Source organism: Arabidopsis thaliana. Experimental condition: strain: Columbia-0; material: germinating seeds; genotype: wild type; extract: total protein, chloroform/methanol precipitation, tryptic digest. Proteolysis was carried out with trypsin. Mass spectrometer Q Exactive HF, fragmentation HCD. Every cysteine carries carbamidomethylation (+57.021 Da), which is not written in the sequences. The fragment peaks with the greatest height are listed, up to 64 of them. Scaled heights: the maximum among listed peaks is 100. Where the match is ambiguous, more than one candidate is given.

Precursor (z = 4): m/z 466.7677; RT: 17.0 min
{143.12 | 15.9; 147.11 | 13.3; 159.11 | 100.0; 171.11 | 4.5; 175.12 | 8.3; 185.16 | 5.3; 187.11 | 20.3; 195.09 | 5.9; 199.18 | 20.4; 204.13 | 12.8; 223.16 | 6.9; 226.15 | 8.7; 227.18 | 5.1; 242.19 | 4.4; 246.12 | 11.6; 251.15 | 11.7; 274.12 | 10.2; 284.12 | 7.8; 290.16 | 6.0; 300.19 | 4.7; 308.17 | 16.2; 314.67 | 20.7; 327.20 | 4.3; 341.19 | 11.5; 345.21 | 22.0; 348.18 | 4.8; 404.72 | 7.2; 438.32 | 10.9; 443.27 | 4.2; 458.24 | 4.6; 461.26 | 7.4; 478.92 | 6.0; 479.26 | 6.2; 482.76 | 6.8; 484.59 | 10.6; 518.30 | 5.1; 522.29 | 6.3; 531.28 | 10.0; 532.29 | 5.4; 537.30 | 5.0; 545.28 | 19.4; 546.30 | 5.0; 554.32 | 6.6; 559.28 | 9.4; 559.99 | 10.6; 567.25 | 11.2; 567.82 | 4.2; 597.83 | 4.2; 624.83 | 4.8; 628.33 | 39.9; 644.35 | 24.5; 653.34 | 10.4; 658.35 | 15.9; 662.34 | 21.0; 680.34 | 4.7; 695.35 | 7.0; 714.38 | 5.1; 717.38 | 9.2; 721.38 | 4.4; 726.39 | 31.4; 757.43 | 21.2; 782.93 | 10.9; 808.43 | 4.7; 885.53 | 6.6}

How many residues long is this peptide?
The peptide has 17 residues.

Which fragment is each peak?
147.11: y1 | 204.13: y2 | 341.19: y3 | 545.28: y5 | 644.35: y6 | 757.43: y7 | 885.53: y8 | 443.27: y8++ | 597.83: y11++ | 662.34: y12++ | 726.39: y13++ | 484.59: y13+++ | 782.93: y14++ | 522.29: y14+++ | 559.99: y15+++ | 187.11: b2 | 300.19: b3 | 554.32: b10++ | 653.34: y12-H2O++ | 717.38: y13-H2O++ | 159.11: a2 | 195.09: internal-GH | 199.18: internal-LL-CO | 227.18: internal-LL | 242.19: internal-LK

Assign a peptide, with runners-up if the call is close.
SVLLKEDGHKIVGFHGK
Reliability: 0.99

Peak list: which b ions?
b2, b3 and b10.